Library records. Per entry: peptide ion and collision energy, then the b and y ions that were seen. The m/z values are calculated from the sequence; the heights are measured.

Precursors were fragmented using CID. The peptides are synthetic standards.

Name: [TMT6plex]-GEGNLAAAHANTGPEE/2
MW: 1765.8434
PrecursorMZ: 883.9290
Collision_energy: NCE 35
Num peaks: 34
287.19 1 b(1)
374.16 11 y(3)
416.23 5 b(2)
431.18 9 y(4)
498.72 1 y(10)²⁺
525.78 19 b(9)²⁺
532.22 9 y(5)
534.24 1 y(11)²⁺
561.30 28 b(10)²⁺
587.30 14 b(4)
590.78 1 y(12)²⁺
618.32 37 b(11)²⁺
646.27 23 y(6)
668.84 25 b(12)²⁺
676.32 3 y(14)²⁺
697.35 29 b(13)²⁺
700.38 20 b(5)
717.30 15 y(7)
745.88 18 b(14)²⁺
771.42 36 b(6)
810.40 100 b(15)²⁺
842.46 49 b(7)
854.36 36 y(8)
913.49 63 b(8)
925.40 16 y(9)
996.44 13 y(10)
1050.55 55 b(9)
1067.48 11 y(11)
1121.59 39 b(10)
1180.56 1 y(12)
1235.63 17 b(11)
1336.68 7 b(12)
1351.62 3 y(14)
1393.70 9 b(13)

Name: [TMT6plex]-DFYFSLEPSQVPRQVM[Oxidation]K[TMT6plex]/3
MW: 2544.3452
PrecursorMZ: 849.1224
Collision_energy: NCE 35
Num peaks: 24
345.20 6 b(1)
376.28 2 y(1)
492.27 5 b(2)
655.33 10 b(3)
707.91 20 y(10)²⁺
772.43 3 y(11)²⁺
802.40 7 b(4)
828.97 100 y(12)²⁺
872.48 8 y(13)²⁺
889.43 6 b(5)
898.46 4 b(13)²⁺
946.02 6 y(14)²⁺
962.49 1 b(14)²⁺
1002.51 6 b(6)
1003.59 4 y(6)
1012.03 1 b(15)²⁺
1027.55 4 y(15)²⁺
1085.55 3 b(16)²⁺
1101.08 5 y(16)²⁺
1131.56 35 b(7)
1414.80 1 y(10)
1443.70 1 b(10)
1542.77 2 b(11)
1543.85 1 y(11)

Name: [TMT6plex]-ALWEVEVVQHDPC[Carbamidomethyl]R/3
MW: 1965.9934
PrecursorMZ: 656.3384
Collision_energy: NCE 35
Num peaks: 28
301.21 2 b(1)
335.15 1 y(2)
342.65 6 y(5)²⁺
414.29 9 b(2)
432.20 75 y(3)
456.21 6 y(7)²⁺
505.75 10 y(8)²⁺
547.23 12 y(4)
570.27 3 y(9)²⁺
600.37 8 b(3)
619.80 10 y(10)²⁺
684.29 22 y(5)
710.89 8 b(10)²⁺
729.41 24 b(4)
768.41 100 b(11)²⁺
777.36 2 y(12)²⁺
812.35 23 y(6)
816.93 2 b(12)²⁺
828.48 10 b(5)
833.90 2 y(13)²⁺
896.95 7 b(13)²⁺
911.42 13 y(7)
957.52 31 b(6)
1010.48 4 y(8)
1056.59 14 b(7)
1139.53 2 y(9)
1155.66 12 b(8)
1283.72 9 b(9)

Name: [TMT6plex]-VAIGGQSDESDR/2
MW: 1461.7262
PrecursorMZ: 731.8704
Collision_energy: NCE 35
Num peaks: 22
290.15 1 y(2)
329.24 43 b(1)
377.18 23 y(3)
400.28 56 b(2)
506.22 96 y(4)
513.36 49 b(3)
532.24 2 y(10)²⁺
570.38 16 b(4)
621.25 4 y(5)
627.40 6 b(5)
708.28 10 y(6)
755.46 14 b(6)
836.34 2 y(7)
842.49 9 b(7)
893.36 14 y(8)
950.38 67 y(9)
957.52 100 b(8)
1063.47 34 y(10)
1086.56 33 b(9)
1134.50 75 y(11)
1173.59 5 b(10)
1288.62 68 b(11)